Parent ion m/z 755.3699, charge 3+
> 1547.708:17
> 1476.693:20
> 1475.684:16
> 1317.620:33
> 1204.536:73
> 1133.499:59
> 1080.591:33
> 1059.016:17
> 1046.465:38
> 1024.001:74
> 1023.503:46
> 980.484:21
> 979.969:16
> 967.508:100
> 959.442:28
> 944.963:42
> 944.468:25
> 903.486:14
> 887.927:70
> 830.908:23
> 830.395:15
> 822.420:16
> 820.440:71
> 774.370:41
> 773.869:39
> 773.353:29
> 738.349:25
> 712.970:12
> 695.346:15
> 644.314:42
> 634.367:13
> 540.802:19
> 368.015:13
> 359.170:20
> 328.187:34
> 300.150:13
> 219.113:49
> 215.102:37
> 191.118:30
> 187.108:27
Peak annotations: 644.314 is y6+ | 773.353 is y7+ +E | 959.442 is y8+ +W | 1046.465 is y9+ +S | 1133.499 is y10+ +S | 1204.536 is y11+ +A | 1317.620 is y12+ +I | 1475.684 is y14+ +SA | 738.349 is y14++ | 773.869 is y15++ +A | 830.395 is y16++ +L | 887.927 is y17++ +D | 944.468 is y18++ +I | 979.969 is y19++ +A | 1023.503 is y20++ +S | 1059.016 is y21++ +A | 219.113 is b2+ +FA | 359.170 is b4-H2O+ | 191.118 is a2+ | 774.370 is y15++ iso1 | 944.963 is y18++ iso1 | 1024.001 is y20++ iso1 | 1476.693 is y14+ iso1
Top candidate: FASAIDLASAIASSWEGSSHTR (0.99)
Calculated monoisotopic mass: 2263.0869 Da | Precursor error: +0.4 ppm | Matched intensity: 64% | Cleavages seen: 15 of 21 | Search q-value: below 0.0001 | Taxon: Ferrimicrobium acidiphilum | Neutral mass: 2263.088 Da | Residues the ladder does not order: S9-A10, G17-R22

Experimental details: Species: Ferrimicrobium acidiphilum DSM 19497. Conditions of this sample: strain: DSM 19497; material: cells. The proteins underwent trypsin digestion. Acquisition: HCD on Orbitrap Fusion.